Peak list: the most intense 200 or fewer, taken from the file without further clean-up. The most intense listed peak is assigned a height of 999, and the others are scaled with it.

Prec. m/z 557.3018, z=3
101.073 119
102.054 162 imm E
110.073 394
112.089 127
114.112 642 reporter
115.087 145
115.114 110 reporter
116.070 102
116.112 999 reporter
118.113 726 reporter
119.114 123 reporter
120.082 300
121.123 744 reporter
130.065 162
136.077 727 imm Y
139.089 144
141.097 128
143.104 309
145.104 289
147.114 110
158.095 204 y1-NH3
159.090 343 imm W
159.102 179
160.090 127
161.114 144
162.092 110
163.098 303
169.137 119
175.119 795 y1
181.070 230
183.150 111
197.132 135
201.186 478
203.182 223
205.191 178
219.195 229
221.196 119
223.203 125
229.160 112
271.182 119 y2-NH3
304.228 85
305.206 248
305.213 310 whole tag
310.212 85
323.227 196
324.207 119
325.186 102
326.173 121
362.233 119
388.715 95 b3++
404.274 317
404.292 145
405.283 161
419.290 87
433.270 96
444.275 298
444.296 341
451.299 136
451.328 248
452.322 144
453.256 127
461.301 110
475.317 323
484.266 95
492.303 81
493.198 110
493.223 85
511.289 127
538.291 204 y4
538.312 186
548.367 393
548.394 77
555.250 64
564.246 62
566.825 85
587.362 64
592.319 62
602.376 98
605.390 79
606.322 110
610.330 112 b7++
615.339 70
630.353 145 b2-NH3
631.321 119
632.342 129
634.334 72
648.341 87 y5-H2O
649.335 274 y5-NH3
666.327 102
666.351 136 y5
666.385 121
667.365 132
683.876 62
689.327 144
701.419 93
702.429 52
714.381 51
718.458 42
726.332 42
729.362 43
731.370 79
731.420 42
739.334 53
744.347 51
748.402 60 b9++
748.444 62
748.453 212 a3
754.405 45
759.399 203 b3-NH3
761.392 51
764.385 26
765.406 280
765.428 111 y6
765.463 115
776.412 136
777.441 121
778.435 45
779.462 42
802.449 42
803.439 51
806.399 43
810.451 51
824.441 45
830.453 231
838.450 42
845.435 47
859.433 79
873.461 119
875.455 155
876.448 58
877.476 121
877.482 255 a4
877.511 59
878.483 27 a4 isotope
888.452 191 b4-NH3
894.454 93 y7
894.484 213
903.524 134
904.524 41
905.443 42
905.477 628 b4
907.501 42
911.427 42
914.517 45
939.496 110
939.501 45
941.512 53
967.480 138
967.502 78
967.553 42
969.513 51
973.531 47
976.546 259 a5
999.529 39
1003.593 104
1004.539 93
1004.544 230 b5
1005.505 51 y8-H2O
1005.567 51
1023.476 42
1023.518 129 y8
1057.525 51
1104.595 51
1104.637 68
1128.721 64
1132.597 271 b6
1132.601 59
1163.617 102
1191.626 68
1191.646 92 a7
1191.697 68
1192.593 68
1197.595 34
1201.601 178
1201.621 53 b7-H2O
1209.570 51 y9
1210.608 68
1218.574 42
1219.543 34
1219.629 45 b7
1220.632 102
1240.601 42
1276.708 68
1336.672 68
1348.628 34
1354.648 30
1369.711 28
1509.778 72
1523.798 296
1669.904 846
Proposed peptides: {"[iTRAQ8plex]-RWEEVQSYIR": 0.99}
PTMs: an iTRAQ 8-plex tag on the N-terminus
Theoretical neutral mass: 1668.8891 Da
Precursor error: -3.3 ppm
Matched intensity: 36%
Bonds covered: 8 of 9
Organism: Felis catus
Residues whose order the peaks leave open: Y8-I9

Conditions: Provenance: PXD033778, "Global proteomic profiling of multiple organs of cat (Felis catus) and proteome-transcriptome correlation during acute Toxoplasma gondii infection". Species sampled: Felis catus. Digested with trypsin. Source instrument: TripleTOF 5600.